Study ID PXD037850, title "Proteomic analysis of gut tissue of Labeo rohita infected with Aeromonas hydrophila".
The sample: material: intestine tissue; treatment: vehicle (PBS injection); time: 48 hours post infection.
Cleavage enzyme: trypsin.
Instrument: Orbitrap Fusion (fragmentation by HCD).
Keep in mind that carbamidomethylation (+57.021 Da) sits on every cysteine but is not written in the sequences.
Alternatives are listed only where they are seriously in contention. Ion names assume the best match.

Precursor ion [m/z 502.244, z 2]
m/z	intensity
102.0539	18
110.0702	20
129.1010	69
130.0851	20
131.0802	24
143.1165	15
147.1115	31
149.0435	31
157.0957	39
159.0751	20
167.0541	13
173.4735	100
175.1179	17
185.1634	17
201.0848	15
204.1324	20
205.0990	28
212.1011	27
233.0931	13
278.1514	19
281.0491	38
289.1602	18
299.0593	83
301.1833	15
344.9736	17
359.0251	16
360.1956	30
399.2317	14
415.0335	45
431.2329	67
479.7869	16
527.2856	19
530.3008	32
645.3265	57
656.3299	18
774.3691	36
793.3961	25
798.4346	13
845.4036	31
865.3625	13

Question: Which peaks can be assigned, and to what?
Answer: 431.2329 (y5) | 645.3265 (y7) | 774.3691 (y8) | 530.3008 (y6) | 845.4036 (y9) | 360.1956 (y4) | 212.1011 (b3-H2O) | 131.0802 (a2) | 159.0751 (b2) | 102.0539 (immonium E) | 289.1602 (y3) | 175.1179 (y1)

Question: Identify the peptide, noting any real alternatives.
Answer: ASAEDVAAGGR (0.99)

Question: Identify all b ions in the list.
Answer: b2.

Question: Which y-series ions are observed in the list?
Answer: y1, y3, y4, y5, y6, y7, y8 and y9.